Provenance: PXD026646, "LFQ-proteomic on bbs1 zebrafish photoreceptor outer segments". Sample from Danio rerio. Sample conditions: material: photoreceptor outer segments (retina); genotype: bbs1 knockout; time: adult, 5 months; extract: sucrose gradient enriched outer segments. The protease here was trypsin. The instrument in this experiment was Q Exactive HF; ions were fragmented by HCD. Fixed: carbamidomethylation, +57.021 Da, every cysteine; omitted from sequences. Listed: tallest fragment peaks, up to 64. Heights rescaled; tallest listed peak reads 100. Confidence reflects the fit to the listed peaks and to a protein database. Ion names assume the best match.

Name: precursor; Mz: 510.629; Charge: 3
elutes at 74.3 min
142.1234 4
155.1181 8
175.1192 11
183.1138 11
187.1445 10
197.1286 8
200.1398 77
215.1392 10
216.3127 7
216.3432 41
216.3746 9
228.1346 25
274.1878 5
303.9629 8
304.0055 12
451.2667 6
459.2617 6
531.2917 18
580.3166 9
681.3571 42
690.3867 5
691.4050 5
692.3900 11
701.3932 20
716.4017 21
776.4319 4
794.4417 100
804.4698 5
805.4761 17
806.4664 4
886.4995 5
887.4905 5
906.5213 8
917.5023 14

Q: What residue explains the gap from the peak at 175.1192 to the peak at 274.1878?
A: With a residue mass of 99.0684, valine (V) matches the gap of 99.0686.

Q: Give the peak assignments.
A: 175.1192 y1; 274.1878 y2; 531.2917 y4; 692.3900 y12-18^2; 701.3932 y6; 716.4017 b6; 886.4995 b8

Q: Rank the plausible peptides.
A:
- KPDLYVIGLQEVR	high

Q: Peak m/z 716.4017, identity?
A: Assignment for m/z 716.4017: b6, i.e. the first 6 residues (KPDLYV), charge 1+.